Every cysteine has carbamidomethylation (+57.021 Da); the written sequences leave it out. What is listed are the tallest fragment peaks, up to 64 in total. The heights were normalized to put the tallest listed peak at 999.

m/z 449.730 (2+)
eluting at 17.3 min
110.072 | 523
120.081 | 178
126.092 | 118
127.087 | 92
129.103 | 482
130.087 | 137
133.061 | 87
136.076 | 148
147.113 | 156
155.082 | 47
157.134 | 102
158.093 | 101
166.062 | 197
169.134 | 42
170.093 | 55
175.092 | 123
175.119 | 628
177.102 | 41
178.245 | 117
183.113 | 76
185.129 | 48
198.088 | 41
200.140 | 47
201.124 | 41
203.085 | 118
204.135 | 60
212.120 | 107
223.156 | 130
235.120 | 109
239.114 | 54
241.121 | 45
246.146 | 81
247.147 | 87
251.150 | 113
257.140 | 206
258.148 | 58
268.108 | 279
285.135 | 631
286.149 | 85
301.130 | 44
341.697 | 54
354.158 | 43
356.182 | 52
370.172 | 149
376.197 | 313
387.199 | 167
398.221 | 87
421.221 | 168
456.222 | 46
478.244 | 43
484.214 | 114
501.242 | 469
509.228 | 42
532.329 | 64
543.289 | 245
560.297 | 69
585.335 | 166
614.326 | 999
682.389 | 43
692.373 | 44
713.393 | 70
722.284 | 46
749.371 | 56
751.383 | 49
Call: FHINPDR, 99%
Monoisotopic mass: 897.4457 Da | Measured neutral mass: 897.445 Da | Stretches of unproven order: P5-D6
What each peak is: 110.072: immonium H | 120.081: immonium F | 158.093: y1-NH3 | 175.119: y1 | 223.156: HI-CO internal | 251.150: HI internal | 257.140: a2 | 285.135: b2 | 354.158: b6-NH3²⁺ | 370.172: y3-NH3 | 376.197: y6²⁺ | 387.199: y3 | 398.221: b3 | 484.214: y4-NH3 | 501.242: y4 | 614.326: y5 | 751.383: y6

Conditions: The biological material was derived from Moorella thermoacetica ATCC 39073. Proteins were digested with trypsin. Instrument used: Orbitrap Fusion Lumos. Fragmentation used: HCD.